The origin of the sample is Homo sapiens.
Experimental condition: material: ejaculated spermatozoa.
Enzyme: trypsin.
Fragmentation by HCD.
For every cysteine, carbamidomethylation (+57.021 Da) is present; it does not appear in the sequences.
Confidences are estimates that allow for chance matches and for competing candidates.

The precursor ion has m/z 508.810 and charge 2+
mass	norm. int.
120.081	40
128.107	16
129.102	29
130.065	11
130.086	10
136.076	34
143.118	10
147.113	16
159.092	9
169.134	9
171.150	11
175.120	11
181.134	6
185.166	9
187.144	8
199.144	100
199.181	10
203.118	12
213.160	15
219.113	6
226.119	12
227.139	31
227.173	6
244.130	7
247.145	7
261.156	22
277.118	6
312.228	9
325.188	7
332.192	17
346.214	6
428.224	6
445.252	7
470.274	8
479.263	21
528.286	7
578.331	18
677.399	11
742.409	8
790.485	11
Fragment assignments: 147.113 = y1 +K, 261.156 = y2 +N, 332.192 = y3 +A, 479.263 = y4 +F, 578.331 = y5 +V, 677.399 = y6 +V, 790.485 = y7 +L, 227.139 = b2 +(ac)-AI, 129.102 = y1-H2O, 130.086 = y1-NH3, 244.130 = y2-NH3, 199.144 = a2, 312.228 = a3, 185.166 = internal LV-CO, 213.160 = internal LV, 219.113 = internal FA, 247.145 = internal VF, 346.214 = internal VVF, 120.081 = F immonium
Candidates:
  (ac)-AILVVFANK (prob. 99%)
Calculated monoisotopic mass: 1015.6066 Da | Intensity explained: 64% | Backbone bonds with an ion: 7 of 8 | Source protein: ADP-ribosylation factor-like protein 1 (ARL1, P40616) | Protein's organism: Homo sapiens | Measured neutral mass: 1015.605 Da | Residues whose order the peaks leave open: A1-I2